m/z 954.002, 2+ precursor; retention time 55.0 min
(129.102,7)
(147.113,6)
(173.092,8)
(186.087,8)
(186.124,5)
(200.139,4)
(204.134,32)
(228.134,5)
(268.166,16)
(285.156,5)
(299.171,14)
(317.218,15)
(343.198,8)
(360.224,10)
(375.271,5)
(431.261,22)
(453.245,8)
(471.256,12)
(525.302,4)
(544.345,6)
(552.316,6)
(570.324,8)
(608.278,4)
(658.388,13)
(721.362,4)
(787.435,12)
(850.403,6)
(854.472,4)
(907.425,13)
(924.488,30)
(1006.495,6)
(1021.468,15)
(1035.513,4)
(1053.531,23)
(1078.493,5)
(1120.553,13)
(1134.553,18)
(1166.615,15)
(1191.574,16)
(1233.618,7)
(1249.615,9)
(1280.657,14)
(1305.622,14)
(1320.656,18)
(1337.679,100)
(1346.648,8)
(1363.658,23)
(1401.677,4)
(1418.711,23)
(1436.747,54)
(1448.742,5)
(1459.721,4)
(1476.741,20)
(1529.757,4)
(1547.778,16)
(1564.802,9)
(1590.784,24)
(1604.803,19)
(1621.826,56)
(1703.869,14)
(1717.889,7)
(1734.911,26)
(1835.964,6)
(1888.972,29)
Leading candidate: ATIGQVGNLEHENINIGK 99%
Elemental formula: C81H135N25O28 | Theoretical neutral mass: 1905.9908 Da | Intensity explained: 78% | Precursor neutral mass: 1905.989 Da
Interpreted peaks:
129.102	y1-H2O
147.113	y1
173.092	b2
186.087	internal GQ
186.124	y2-H2O
200.139	internal QV-CO
204.134	y2
228.134	internal QV
268.166	b3-H2O
285.156	internal GQV
299.171	internal IGQ
317.218	y3
343.198	b4
431.261	y4
453.245	b5-H2O
471.256	b5
544.345	y5
552.316	b6-H2O
570.324	b6
658.388	y6
787.435	y7
854.472	b9
924.488	y8
1035.513	y9-H2O
1053.531	y9
1166.615	y10
1249.615	b12
1280.657	y11
1320.656	y12-NH3
1337.679	y12
1363.658	b13
1436.747	y13
1448.742	a14
1459.721	b14-NH3
1476.741	b14
1547.778	y14-NH3
1564.802	y14
1590.784	b15
1604.803	y15-NH3
1621.826	y15
1703.869	b16
1717.889	y16-NH3
1734.911	y16
1835.964	y17

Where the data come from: Cleavage enzyme: trypsin. Instrument for these spectra: Orbitrap Exploris 480.